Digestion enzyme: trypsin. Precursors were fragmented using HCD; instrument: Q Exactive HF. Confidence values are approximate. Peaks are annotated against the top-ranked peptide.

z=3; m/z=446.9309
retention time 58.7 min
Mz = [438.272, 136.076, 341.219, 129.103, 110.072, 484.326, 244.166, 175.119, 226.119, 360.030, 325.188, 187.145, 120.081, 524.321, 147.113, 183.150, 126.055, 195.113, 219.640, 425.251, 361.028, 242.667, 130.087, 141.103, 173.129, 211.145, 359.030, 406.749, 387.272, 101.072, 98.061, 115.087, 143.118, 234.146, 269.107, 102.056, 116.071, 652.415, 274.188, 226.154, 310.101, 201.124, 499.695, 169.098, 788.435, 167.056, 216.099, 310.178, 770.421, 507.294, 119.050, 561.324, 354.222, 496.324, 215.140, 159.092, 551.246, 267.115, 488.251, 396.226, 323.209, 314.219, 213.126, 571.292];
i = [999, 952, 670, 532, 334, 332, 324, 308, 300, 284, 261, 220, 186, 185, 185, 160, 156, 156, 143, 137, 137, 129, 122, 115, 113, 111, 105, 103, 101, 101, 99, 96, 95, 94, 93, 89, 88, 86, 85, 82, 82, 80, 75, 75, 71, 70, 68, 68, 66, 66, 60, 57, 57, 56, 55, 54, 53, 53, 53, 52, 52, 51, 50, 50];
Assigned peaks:
- y4, 438.272
- imm(Y), 136.076
- y3, 341.219
- y1-H2O, 129.103
- y2, 244.166
- internal PQV, 325.188
- b5, 524.321
- y1, 147.113
- y4 2+, 219.640
- b4, 425.251
- y1-NH3, 130.087
- imm(Q), 101.072
- y2-H2O, 226.154
- b7, 788.435
- b7-H2O, 770.421
- b5-NH3, 507.294
- y10-H2O 2+, 561.324
- a5, 496.324
- internal PQVY, 488.251
- internal APQV, 396.226
- y3-H2O, 323.209
- b4 2+, 213.126
Suggested sequence: KAPQVYTIPPPK
Certainty: 99%
Formula: C64H103N15O16
Mass error: +0.1 ppm
Matched intensity: 50%
Bonds covered: 7 of 11
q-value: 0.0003
Measured neutral mass: 1337.771 Da
Termini: one end was not made by the enzyme
Stretches of unproven order: K1-Q4, Y6-T7